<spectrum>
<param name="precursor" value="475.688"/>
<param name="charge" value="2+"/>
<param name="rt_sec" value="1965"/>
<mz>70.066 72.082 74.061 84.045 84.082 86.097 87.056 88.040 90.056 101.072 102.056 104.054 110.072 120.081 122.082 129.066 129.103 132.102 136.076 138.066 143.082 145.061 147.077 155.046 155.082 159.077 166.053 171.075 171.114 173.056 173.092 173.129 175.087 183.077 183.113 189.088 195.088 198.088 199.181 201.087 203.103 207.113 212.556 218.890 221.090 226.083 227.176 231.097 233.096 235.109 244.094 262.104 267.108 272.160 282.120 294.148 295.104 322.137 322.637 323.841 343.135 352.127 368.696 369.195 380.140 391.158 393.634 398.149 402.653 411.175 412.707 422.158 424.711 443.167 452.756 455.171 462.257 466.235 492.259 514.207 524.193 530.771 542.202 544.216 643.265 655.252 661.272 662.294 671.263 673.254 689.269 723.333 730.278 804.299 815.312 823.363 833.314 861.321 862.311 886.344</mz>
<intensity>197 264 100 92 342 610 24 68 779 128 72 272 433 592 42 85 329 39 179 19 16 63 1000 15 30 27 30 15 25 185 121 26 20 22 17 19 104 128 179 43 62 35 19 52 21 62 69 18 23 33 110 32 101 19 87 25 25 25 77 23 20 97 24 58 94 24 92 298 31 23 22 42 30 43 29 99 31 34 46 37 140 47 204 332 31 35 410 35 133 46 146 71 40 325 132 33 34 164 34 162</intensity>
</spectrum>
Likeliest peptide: MEHGSFDGA (very high, 99%)
Calculated monoisotopic mass: 949.3600 Da
Intensity explained: 55%
Cleavages seen: 6 of 8
Species: Homo sapiens
Marked peaks:
84.045  immonium E-18
88.040  immonium D
90.056  y1
102.056  immonium E
104.054  immonium M
110.072  immonium H
120.081  immonium F
129.066  y2-18
145.061  int. GS
147.077  y2
173.056  int. DG
195.088  int. HG
207.113  int. SF-28
233.096  a2
235.109  int. SF
244.094  y3-18
262.104  y3
267.108  int. EH
282.120  int. HGS
380.140  b3-18
391.158  y4-18
398.149  b3
402.653  b7^2
422.158  b8-18^2
455.171  b4
514.207  a5
524.193  b5-18
542.202  b5
661.272  a6
671.263  b6-18
689.269  b6
804.299  b7
861.321  b8

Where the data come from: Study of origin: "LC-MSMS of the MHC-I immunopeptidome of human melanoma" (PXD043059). The sample under study is from Homo sapiens. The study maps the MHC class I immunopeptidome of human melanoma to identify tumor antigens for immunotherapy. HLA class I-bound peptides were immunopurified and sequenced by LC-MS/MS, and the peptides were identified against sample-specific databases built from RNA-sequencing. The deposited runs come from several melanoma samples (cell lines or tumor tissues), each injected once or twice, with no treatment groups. Sample conditions: extract: MHC class I immunoprecipitated peptides. These are peptides measured without any protease digest. MS/MS acquired on orbitrap.